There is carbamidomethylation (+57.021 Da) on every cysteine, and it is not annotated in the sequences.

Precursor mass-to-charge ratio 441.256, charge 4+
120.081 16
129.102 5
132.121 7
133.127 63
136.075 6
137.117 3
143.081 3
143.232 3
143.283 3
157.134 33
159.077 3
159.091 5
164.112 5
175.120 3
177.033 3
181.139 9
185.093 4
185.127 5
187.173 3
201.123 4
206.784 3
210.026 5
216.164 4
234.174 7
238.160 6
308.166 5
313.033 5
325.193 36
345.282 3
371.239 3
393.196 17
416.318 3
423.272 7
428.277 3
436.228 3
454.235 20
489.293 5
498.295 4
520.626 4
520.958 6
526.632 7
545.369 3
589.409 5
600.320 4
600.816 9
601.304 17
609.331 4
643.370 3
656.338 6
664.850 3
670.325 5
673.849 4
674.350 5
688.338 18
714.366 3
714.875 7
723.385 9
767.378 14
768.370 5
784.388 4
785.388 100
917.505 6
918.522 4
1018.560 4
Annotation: 181.139 is y1 +R(+6), 238.160 is y2 +G, 325.193 is y3 +S, 454.235 is y4 +E, 601.304 is y5 +F, 688.338 is y6 +S, 785.388 is y7 +P, 393.196 is y7(2+), 917.505 is y8 +K(+4), 1018.560 is y9 +T, 609.331 is y11(2+) +QA, 673.849 is y12(2+) +E, 723.385 is y13(2+) +V, 526.632 is y14(3+) +K(+4), 185.127 is b2 +AI, 416.318 is b4 +K(+4)V, 545.369 is b5 +E, 164.112 is y1-NH3, 308.166 is y3-NH3, 436.228 is y4-H2O, 670.325 is y6-H2O, 767.378 is y7-H2O, 768.370 is y7-NH3, 600.320 is y11-H2O(2+), 600.816 is y11-NH3(2+), 664.850 is y12-H2O(2+), 714.366 is y13-H2O(2+), 714.875 is y13-NH3(2+), 157.134 is a2, 185.093 is int(PS), 216.164 is int(TK(+4)-H2O), 234.174 is int(TK(+4)), 345.282 is int(IK(+4)V), 120.081 is imm. F, 674.350 is y12(2+) iso1
Putative peptide: AIK(+4)VEQATK(+4)PSFESGR(+6) (confidence 0.99)
Modifications: a SILAC label on K3, a SILAC label on K9 and a heavy SILAC label on R16
Elemental formula: C70[13C]6H118[2H]8N22O25
Theoretical neutral mass: 1760.9968 Da
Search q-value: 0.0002

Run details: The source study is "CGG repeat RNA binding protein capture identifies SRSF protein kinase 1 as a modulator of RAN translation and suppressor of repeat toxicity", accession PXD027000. The origin of the sample is Homo sapiens. Experimental condition: strain: HEK293T; material: cells; extract: FLAG pull-down of PP7-tagged RNA. Peptides were generated by digestion with trypsin. Fragmentation: HCD; instrument: Orbitrap Fusion.